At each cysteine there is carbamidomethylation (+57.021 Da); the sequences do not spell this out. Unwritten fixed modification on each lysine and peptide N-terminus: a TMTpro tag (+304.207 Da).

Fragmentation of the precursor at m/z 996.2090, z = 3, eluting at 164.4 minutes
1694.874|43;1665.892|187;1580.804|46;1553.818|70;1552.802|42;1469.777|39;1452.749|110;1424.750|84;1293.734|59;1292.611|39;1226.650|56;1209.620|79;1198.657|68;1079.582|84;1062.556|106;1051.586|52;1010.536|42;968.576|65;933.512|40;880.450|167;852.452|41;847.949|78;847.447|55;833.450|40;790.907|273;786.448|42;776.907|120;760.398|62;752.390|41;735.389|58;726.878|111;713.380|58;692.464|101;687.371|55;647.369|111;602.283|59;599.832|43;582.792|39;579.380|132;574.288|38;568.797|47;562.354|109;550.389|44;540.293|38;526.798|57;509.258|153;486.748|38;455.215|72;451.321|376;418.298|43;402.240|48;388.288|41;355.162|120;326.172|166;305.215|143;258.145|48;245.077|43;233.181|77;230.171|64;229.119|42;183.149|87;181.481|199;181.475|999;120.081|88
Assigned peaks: [(120.08, "imm. F"), (305.22, "intact tag"), (326.17, "internal-PLD"), (355.16, "internal-PEQ"), (402.24, "b4++"), (418.30, "b1"), (451.32, "y1"), (455.22, "internal-PLDE"), (540.29, "b6++"), (562.35, "y2-NH3"), (579.38, "y2"), (602.28, "internal-PLDEF"), (647.37, "b3"), (692.46, "y3"), (726.88, "b9++"), (786.45, "b4-NH3"), (790.91, "b10++"), (847.45, "b11++"), (847.95, "b11++ iso1"), (933.51, "b5-NH3"), (968.58, "y5"), (1010.54, "y14-NH3++"), (1051.59, "a6"), (1062.56, "b6-NH3"), (1079.58, "b6"), (1198.66, "a7"), (1209.62, "b7-NH3"), (1226.65, "b7"), (1293.73, "y8"), (1424.75, "a9"), (1452.75, "b9"), (1552.80, "a10"), (1553.82, "a10 iso1"), (1580.80, "b10")]
Match: INDRFEFPEQLPLDEFLQK
Confidence: confident, 99%
Formula: C126[13C]14H214N28[15N]4O39; Precursor error: -1.5 ppm; Share of listed intensity explained: 51%; Cleavages seen: 12 of 18

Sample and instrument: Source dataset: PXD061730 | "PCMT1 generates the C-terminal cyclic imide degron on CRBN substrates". Species listed for the study: Homo sapiens and Mus musculus. The proteins underwent trypsin digestion. Instrument and fragmentation method: Orbitrap Eclipse, HCD.